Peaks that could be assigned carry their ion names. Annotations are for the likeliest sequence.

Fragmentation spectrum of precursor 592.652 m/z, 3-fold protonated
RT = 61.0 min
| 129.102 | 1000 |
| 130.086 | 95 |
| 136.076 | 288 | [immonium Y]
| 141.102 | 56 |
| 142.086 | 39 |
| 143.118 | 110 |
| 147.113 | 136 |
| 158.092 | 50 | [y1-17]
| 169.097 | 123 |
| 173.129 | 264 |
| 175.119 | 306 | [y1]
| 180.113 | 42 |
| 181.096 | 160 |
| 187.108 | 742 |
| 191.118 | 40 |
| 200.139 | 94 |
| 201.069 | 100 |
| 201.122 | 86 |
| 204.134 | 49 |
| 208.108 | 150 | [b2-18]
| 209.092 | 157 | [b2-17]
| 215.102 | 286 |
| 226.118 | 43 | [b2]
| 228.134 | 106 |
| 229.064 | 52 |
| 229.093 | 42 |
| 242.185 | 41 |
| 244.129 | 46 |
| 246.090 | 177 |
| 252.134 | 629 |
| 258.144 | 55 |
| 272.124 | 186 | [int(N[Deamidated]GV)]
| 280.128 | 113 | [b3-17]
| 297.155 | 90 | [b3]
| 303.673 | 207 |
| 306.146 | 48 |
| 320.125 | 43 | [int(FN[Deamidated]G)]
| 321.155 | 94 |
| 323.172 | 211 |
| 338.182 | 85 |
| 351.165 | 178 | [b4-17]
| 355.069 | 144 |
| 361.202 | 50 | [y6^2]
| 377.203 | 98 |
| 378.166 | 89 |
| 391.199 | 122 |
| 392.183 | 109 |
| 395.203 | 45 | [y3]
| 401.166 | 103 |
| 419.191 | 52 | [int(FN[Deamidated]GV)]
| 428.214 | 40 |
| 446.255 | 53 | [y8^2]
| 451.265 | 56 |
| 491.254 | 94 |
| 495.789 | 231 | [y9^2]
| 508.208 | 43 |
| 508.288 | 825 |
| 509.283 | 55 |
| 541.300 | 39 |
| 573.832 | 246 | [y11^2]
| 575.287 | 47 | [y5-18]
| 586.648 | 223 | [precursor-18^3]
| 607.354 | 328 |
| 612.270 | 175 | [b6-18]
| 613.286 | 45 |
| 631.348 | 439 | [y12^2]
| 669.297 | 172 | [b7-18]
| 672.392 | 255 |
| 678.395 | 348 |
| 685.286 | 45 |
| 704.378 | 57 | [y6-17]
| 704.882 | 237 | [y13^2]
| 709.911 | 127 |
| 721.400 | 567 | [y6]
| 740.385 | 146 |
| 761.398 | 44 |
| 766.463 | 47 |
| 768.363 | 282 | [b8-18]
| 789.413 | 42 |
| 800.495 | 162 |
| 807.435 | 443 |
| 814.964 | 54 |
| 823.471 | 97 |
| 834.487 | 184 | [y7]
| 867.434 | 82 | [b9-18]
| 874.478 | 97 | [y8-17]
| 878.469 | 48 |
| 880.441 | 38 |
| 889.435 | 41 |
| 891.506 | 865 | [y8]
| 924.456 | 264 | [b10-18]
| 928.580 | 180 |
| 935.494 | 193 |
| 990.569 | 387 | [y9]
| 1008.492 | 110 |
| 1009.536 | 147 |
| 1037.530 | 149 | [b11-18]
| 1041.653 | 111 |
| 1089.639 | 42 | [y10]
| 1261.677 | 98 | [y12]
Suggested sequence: QPAAFN[Deamidated]GVVGIKPTYGR, very high
Formula: C81H126N22O23
Monoisotopic mass: 1774.9366 Da
Cleavages seen: 12 of 16
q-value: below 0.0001
Source protein: Glutamyl-tRNA(Gln) amidotransferase subunit A (gatA, Q8DSG5)
Neutral mass: 1774.934 Da
Order not fixed by the main ion series: Q1-P2, K12-T14, Y15-G16

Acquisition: Source organism: Streptococcus mutans serotype C. Digestion of the proteins employed trypsin. What were the spectra measured on? Q Exactive HF.